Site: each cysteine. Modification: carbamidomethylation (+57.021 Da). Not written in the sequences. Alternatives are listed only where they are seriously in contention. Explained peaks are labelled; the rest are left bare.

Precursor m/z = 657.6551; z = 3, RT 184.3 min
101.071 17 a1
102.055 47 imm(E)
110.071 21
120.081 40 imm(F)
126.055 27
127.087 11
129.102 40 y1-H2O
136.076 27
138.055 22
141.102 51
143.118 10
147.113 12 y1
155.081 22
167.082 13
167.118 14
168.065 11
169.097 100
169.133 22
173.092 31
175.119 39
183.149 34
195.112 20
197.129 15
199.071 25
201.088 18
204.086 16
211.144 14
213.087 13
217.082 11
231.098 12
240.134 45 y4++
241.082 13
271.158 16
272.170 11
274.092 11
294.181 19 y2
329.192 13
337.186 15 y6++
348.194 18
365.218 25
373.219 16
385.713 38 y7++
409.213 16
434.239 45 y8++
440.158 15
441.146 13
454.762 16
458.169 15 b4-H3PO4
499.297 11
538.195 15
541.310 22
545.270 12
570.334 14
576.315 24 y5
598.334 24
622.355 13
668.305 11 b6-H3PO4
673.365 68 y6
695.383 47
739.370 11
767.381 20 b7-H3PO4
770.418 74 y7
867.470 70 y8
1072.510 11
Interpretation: QMS[Phospho]EPIVPAAPPPPQGFK, 99%
PTMs: phosphorylation on S3
Elemental formula: C87H136N21O27PS
Calculated mass: 1969.9373 Da
Precursor error: +3.1 ppm
Explained intensity: 38%
Bonds covered: 7 of 17
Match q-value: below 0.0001

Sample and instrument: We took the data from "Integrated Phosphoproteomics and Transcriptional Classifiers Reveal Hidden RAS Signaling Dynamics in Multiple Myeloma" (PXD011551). The sample under study is from Homo sapiens. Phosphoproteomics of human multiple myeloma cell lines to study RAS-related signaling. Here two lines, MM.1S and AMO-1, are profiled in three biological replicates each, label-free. Conditions of this sample: health: multiple myeloma; strain: AMO-1; extract: phosphopeptide enrichment (Fe3+-IMAC). Protease used: trypsin. Fragmentation: HCD; instrument: Q Exactive Plus.